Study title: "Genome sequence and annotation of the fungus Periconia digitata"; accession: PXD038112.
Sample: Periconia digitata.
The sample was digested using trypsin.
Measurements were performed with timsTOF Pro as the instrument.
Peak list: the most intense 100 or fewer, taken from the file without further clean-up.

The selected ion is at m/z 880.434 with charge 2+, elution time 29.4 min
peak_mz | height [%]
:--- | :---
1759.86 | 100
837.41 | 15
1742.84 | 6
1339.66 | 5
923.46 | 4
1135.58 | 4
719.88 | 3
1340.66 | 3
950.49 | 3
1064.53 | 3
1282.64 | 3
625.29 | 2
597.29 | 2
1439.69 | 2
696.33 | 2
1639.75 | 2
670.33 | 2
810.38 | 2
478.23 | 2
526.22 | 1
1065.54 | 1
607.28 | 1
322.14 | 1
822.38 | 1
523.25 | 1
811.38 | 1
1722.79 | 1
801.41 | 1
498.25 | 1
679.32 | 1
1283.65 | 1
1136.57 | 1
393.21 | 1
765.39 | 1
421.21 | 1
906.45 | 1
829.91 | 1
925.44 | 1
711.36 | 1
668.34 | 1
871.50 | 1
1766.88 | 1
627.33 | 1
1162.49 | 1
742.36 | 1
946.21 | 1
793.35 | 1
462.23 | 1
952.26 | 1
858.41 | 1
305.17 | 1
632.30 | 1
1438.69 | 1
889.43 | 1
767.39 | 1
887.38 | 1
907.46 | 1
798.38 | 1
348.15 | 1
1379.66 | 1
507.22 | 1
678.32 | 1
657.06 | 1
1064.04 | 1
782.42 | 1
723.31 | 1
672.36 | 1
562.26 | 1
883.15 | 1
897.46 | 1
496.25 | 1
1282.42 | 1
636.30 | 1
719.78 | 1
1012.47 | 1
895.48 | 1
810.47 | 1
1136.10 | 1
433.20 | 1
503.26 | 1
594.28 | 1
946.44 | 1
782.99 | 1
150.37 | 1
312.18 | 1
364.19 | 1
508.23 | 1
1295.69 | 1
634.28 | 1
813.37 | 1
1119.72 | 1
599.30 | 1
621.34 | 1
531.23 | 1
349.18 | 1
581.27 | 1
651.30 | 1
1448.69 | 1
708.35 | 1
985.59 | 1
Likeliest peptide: TGYVGFANLPNQWHR
Confidence: 99%
Formula: C81H114N24O21 | Calculated monoisotopic mass: 1758.8590 Da | From protein: Septin-type G domain-containing protein (PDIGIT_LOCUS218, A0A9W4TZ78) | Species: Periconia digitata | Cleavage: one end was not made by the enzyme | Order not fixed by the main ion series: P10-Q12, H14-R15
Peaks accounted for: y2 312.18, b3 322.14, a4 393.21, b4 421.21, b5 478.23, y3 498.25, b6-H2O 607.28, b6 625.29, y11^2 670.33, b7-H2O 678.32, b7 696.33, y12-NH3^2 711.36, y12^2 719.88, b8-NH3 793.35, y13^2 801.41, b8 810.38, b8 isotope 811.38, y14^2 829.91, y6 837.41, b9 923.46, y7 950.49, y8 1064.53, y8 isotope 1065.54, y9 1135.58, y10 1282.64, y10 isotope 1283.65, y11 1339.66, y11 isotope 1340.66, b13 1448.69, prec 1759.86